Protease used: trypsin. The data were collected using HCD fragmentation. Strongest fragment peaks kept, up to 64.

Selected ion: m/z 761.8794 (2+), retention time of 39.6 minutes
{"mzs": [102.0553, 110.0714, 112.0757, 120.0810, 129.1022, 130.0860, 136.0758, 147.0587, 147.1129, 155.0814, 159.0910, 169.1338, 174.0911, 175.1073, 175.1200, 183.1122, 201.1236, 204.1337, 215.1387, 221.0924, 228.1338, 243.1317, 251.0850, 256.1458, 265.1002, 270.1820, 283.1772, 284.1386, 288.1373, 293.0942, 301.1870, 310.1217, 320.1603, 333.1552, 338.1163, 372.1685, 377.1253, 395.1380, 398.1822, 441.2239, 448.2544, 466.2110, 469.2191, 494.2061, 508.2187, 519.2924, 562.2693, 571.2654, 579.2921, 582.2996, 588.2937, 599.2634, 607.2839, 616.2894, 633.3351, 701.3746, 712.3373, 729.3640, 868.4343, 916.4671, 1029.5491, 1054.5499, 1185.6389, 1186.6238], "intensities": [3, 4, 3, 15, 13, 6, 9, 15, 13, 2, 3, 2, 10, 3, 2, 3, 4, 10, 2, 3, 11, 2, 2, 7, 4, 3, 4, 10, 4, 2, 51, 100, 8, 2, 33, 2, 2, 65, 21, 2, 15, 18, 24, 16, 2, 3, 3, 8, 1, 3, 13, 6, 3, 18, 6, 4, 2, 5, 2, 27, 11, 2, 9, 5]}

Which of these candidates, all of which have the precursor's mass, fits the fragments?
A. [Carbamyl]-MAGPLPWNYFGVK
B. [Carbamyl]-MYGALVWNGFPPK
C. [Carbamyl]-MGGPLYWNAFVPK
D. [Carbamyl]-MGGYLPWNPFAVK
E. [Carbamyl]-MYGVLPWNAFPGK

E, [Carbamyl]-MYGVLPWNAFPGK. How many b and y ions does each candidate match? 1 for A, 4 for B, 1 for C, 1 for D and 13 for E.

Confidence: almost certain, 99%
Assigned peaks: immonium F = 120.0810; y1-H2O+ = 129.1022; y1-NH3+ = 130.0860; immonium Y = 136.0758; a1+ = 147.0587; y1+ = 147.1129; internal PG = 155.0814; immonium W = 159.0910; y2+ = 204.1337; internal YG = 221.0924; internal PW-CO = 256.1458; internal GVL = 270.1820; y3-H2O+ = 283.1772; internal PW = 284.1386; y3+ = 301.1870; a2+ = 310.1217; internal YGV = 320.1603; internal NAF = 333.1552; b2+ = 338.1163; internal WNA = 372.1685; b3-H2O+ = 377.1253; b3+ = 395.1380; internal PWN = 398.1822; y4+ = 448.2544; a4+ = 466.2110; internal PWNA = 469.2191; b4+ = 494.2061; y5+ = 519.2924; a5+ = 579.2921; b5+ = 607.2839; internal PWNAF = 616.2894; y6+ = 633.3351; y8+ = 916.4671; y9+ = 1029.5491; y11+ = 1185.6389